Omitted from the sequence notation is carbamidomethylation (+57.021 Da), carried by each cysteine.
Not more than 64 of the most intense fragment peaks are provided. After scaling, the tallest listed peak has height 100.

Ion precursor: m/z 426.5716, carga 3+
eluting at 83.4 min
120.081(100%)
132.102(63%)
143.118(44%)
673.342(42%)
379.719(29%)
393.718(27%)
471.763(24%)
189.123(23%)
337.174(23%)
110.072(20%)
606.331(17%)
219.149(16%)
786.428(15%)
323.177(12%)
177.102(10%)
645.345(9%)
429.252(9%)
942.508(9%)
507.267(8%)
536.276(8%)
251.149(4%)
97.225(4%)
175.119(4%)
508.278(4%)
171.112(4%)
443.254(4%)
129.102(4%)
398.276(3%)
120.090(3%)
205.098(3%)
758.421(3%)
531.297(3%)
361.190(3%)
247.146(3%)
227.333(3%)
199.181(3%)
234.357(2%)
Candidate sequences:
  GLDHLHLVGFGL (prob. 0.99)
Modified residues: none
Elemental formula: C60H92N16O15
Calculated monoisotopic mass: 1276.6928 Da
Mass error: +0.1 ppm
Share of listed intensity explained: 77%
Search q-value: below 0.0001
Protein's organism: Myxococcus xanthus
Order taken from the database: G1-L2, D3-L5
Explained peaks:
110.07: imm. H
120.08: imm. F
132.10: y(1)
143.12: a(2)
171.11: b(2)
177.10: int GF-CO
189.12: y(2)
205.10: int GF
251.15: int HL
337.17: b(6) 2+
361.19: int VGFG
393.72: b(7) 2+
443.25: b(8) 2+
471.76: b(9) 2+
536.28: b(5)
645.35: a(6)
673.34: b(6)
786.43: b(7)
942.51: b(9)

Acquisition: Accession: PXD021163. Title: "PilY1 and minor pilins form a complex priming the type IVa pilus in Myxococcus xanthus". Species of origin: Myxococcus xanthus DK 1622. Sample details: strain: DK1622 derivative. Digestion was done with trypsin. The peptides were measured on Q Exactive.